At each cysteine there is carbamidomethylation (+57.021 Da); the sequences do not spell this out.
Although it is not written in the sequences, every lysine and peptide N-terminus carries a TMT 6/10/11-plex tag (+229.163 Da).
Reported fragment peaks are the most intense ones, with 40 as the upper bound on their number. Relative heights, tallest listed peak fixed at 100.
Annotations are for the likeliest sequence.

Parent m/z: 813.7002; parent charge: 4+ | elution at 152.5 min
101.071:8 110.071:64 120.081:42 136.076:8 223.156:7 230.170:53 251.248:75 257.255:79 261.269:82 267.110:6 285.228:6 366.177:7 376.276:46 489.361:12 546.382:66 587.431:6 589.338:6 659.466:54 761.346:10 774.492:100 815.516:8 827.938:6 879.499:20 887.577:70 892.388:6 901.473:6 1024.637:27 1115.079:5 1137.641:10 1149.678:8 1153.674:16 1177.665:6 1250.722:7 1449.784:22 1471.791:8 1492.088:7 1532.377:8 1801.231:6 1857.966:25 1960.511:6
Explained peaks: y1 +K 376.276, y2 +I 489.361, y3 +G 546.382, y4 +L 659.466, y5 +D 774.492, y6 +I 887.577, y7 +H 1024.637, y8 +E 1153.674, b1 +K 587.431, b3 +NN 815.516, b6 +FSQ 1177.665, b6^2+ 589.338, b9 +TGN 1449.784, b13 1857.966, a6 1149.678, int EH 267.110, int HID 366.177, immonium Q 101.071, immonium H 110.071, immonium F 120.081, intact tag 230.170
Shortlist: {"KNNFSQTGNFGFGIQEHIDLGIK": 0.99}
Calculated monoisotopic mass: 3250.7707 Da | Matched intensity: 64% | Bonds covered: 13 of 22 | From protein: Large subunit ribosomal protein L11e (MGAL_10B041348, A0A8B6DFD0) | Residues: 95-117 | Protein's organism: Mytilus galloprovincialis | Order not shown by the fragments: F4-Q6, T7-N9, F10-G13, I14-Q15

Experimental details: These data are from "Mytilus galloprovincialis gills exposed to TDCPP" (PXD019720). The sample originates from Mytilus galloprovincialis. The sample: run type: fraction series; material: gills; mixed conditions: control, solvent control (acetone) and TDCPP 10 µg/L at 7 and 28 days; extract: high pH reversed-phase peptide fraction; fraction: fraction 7. Digestion protease: trypsin. Analysis was carried out on LTQ Orbitrap Elite.